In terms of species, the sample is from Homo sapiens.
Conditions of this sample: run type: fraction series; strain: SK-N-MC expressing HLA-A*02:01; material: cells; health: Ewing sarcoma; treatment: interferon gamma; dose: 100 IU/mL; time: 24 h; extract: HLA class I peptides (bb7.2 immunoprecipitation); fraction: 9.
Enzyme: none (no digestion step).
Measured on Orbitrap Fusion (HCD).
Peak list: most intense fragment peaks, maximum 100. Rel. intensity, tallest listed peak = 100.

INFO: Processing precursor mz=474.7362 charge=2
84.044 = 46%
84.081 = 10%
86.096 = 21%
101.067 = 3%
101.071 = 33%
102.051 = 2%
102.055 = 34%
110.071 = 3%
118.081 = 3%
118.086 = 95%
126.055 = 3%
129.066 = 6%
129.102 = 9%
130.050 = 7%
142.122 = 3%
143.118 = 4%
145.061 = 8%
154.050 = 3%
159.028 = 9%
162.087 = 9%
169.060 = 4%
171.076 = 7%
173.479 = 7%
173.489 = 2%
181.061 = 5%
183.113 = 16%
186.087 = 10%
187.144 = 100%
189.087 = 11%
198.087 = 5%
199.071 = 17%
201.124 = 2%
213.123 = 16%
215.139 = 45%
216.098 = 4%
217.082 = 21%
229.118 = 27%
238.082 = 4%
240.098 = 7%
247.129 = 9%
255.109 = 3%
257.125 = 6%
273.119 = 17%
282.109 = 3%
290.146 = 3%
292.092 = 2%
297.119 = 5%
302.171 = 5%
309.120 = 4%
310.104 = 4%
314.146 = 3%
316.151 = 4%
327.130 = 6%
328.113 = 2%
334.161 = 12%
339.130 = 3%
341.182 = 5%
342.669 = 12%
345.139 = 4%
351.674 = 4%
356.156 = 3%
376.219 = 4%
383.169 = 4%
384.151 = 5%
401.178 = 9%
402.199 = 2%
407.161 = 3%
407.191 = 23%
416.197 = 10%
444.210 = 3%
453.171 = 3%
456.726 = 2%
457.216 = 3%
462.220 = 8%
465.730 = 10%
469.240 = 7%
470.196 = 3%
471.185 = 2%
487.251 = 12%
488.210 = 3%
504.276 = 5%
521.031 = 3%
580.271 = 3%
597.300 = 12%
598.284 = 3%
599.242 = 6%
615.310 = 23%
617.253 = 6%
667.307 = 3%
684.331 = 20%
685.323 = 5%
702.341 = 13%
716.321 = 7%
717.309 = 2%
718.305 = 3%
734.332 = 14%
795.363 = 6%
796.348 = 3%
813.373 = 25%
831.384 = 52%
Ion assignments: 118.086 -> y(1), 247.129 -> y(2), 334.161 -> y(3), 462.220 -> y(4), 734.332 -> y(7), 215.139 -> b(2), 302.171 -> b(3), 487.251 -> b(5), 615.310 -> b(6), 702.341 -> b(7), 831.384 -> b(8), 229.118 -> y(2)-H2O, 316.151 -> y(3)-H2O, 444.210 -> y(4)-H2O, 716.321 -> y(7)-H2O, 717.309 -> y(7)-NH3, 341.182 -> b(4)-H2O, 469.240 -> b(5)-H2O, 597.300 -> b(6)-H2O, 598.284 -> b(6)-NH3, 684.331 -> b(7)-H2O, 813.373 -> b(8)-H2O, 187.144 -> a(2), 465.730 -> precursor-H2O++, 145.061 -> int SG, 183.113 -> int LS-H2O, 186.087 -> int GQ, 189.087 -> int SE-CO, 198.087 -> int QS-H2O, 199.071 -> int SE-H2O, 201.124 -> int LS, 216.098 -> int QS, 217.082 -> int SE, 255.109 -> int SGQ-H2O, 257.125 -> int QQ, 273.119 -> int SGQ, 314.146 -> int GQQ, 327.130 -> int QSE-H2O, 345.139 -> int QSE, 401.178 -> int SGQQ, 84.044 -> immonium E-H2O, 86.096 -> immonium L/I, 101.071 -> immonium Q, 102.055 -> immonium E
Assignment: TLSGQQSEV (near certain)
Mods: none | Chemical formula: C38H65N11O17 | Calculated mass: 947.4560 Da | Error: +2.0 ppm | Share of listed intensity explained: 74% | Source protein: DNA mismatch repair protein Mlh1 (MLH1, P40692) | Position in protein: 696-704 | Observed mass: 947.458 Da